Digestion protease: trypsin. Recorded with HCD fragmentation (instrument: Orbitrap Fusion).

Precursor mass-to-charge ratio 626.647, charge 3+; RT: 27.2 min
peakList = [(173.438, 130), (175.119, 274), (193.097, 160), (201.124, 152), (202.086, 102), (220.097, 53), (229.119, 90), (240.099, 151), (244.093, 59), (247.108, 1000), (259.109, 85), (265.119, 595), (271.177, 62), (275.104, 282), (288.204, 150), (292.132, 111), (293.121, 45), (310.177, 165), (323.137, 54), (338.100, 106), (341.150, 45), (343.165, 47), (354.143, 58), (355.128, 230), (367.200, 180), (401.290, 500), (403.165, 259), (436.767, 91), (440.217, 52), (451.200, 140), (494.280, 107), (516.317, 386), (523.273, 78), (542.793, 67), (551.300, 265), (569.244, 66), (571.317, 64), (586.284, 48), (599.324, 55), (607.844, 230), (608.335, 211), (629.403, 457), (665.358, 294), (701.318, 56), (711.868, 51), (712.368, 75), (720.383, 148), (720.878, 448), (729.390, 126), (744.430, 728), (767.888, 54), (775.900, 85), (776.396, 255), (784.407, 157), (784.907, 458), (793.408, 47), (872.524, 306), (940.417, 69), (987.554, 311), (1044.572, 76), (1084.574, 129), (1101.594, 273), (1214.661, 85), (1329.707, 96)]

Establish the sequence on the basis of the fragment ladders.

Given a precursor m/z of 626.647 and a charge of 3+, the neutral mass equals 1876.919 Da.

y series, C-terminal residue first, counted from water plus a proton (19.018):
y1 175.119: +156.101 = R
y2 288.204: +113.085 = L/I
y3 401.290: +113.086 = L/I
y4 516.317: +115.027 = D
y5 629.403: +113.086 = L/I
y6 744.430: +115.027 = D
y7 872.524: +128.094 = K
y8 987.554: +115.030 = D
y9 1101.594: +114.040 = N
y11 1329.707: +228.113 = maybe D + L/I, or E + V, or M + P; order not shown
From the final y ion to the whole peptide (MH+): 548.22 = a stretch that the mass alone does not identify

That gives [gap 548.22][gap 228.113]NDKDLDLLR; these steps do not settle the rest. L is written for L/I.

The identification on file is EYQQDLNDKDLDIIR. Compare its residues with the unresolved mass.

548.22 = EYQQ (calculated 548.223)
228.113 = DL (calculated 228.111)
The whole peptide comes to 1876.917 Da, against 1876.919 measured.

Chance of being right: 0.99
Matched peaks: {"744.430": "y6", "265.119": "a2", "401.290": "y3", "784.907": "y13-17(2+)", "629.403": "y5", "720.878": "y12-17(2+)", "516.317": "y4", "987.554": "y8", "872.524": "y7", "665.358": "y11(2+)", "275.104": "b2-18", "175.119": "y1", "1101.594": "y9", "551.300": "y9(2+)", "403.165": "b3-18", "607.844": "y10(2+)", "784.407": "y13-18(2+)", "201.124": "internal-DL-28", "288.204": "y2", "720.383": "y12-18(2+)", "1084.574": "y9-17", "729.390": "y12(2+)", "292.132": "internal-YQ", "494.280": "y8(2+)", "1329.707": "y11", "436.767": "y7(2+)", "229.119": "internal-DL", "542.793": "y9-17(2+)", "271.177": "y2-17", "244.093": "internal-QD", "599.324": "y10-17(2+)", "343.165": "internal-DLN"}